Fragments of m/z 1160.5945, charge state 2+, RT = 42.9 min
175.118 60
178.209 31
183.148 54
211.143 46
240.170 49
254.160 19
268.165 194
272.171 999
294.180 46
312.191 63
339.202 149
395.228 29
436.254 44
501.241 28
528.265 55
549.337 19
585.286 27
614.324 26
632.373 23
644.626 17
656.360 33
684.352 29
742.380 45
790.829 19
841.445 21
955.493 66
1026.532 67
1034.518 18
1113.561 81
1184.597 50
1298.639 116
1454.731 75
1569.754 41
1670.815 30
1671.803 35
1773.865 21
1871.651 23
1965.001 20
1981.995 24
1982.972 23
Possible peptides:
- (+26)-AGIAPLTTDGVNASAGGVQINDPR (confidence 90%)
Mods: an acetaldehyde adduct on the N-terminus
Calculated mass: 2319.1819 Da
Explained intensity: 89%
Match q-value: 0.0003
Organism: Flavobacterium johnsoniae
Neutral mass: 2319.174 Da
Peak assignments: 175.118 y1, 183.148 int PL-CO, 211.143 int PL, 240.170 a3, 254.160 y2-H2O, 268.165 b3, 272.171 y2, 294.180 int PLT-H2O, 312.191 int PLT, 339.202 b4, 436.254 b5, 501.241 y4, 528.265 int PLTTD, 549.337 b6, 585.286 int PLTTDG, 614.324 y5, 632.373 b7-H2O, 742.380 y6, 841.445 y7, 955.493 y9, 1026.532 y10, 1113.561 y11, 1184.597 y12, 1298.639 y13, 1454.731 y15, 1569.754 y16, 1670.815 y17, 1981.995 y20

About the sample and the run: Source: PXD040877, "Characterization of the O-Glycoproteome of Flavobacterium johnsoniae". Sampled organism(s): Flavobacterium johnsoniae UW101. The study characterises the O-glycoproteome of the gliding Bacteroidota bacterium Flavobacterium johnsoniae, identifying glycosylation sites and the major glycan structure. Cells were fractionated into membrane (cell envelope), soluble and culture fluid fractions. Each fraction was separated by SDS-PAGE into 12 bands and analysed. Cells fractionated into membrane, soluble and culture fluid; SDS-PAGE, 12 gel bands excised, in-gel trypsin digestion; label-free LC-MS/MS on Orbitrap Fusion Lumos. Sample conditions: strain: UW101; extract: SDS-PAGE gel bands, trypsin digest. The enzyme used for digestion was trypsin. The spectra were recorded on Orbitrap Fusion Lumos.